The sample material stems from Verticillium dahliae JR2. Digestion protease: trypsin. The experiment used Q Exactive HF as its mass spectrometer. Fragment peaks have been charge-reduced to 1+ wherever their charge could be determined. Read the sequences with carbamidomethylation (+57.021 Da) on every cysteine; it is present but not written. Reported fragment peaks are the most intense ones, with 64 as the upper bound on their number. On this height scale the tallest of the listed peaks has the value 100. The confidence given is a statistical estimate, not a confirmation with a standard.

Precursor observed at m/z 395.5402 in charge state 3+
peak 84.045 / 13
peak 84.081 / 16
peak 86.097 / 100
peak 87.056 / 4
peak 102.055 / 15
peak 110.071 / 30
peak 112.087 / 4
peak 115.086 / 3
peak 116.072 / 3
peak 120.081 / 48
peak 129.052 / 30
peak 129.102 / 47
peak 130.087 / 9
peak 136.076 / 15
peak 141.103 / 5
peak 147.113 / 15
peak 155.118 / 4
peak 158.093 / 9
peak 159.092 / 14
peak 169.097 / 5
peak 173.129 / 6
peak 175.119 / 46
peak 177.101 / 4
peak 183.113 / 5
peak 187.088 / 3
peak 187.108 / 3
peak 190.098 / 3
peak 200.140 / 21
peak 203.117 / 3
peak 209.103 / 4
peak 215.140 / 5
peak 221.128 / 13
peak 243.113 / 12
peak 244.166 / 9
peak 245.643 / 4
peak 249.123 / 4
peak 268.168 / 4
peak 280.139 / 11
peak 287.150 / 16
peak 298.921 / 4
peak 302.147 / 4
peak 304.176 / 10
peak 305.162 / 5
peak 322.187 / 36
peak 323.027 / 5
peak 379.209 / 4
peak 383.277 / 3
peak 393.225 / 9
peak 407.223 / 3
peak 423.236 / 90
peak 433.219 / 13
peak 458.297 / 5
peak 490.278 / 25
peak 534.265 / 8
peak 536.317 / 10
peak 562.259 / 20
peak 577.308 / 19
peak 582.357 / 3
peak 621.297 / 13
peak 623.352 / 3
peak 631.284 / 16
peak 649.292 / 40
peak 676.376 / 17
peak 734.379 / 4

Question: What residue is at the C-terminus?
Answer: Arginine, written R.

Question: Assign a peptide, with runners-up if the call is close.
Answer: FREESLTFR
Conf.: confident

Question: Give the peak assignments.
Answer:
| m/z | ion |
|---|---|
| 86.097 | immonium L/I |
| 423.236 | y3 |
| 120.081 | immonium F |
| 175.119 | y1 |
| 649.292 | b5 |
| 322.187 | y2 |
| 562.259 | b4 |
| 631.284 | b5-H2O |
| 287.150 | b2-NH3 |
| 102.055 | immonium E |
| 221.128 | internal TF-CO |
| 621.297 | a5 |
| 433.219 | b3 |
| 84.045 | immonium E-H2O |
| 304.176 | b2 |
| 536.317 | y4 |
| 158.093 | y1-NH3 |
| 534.265 | a4 |
| 305.162 | y2-NH3 |
| 215.140 | internal LT |
| 249.123 | internal TF |
| 734.379 | y6-H2O |
| 112.087 | immonium R-NH3 |
| 623.352 | y5 |
| 203.117 | y3-H2O²⁺ |

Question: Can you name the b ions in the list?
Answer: b2, b3, b4 and b5.

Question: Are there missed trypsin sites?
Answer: No cut occurred after R2, so the count is 1.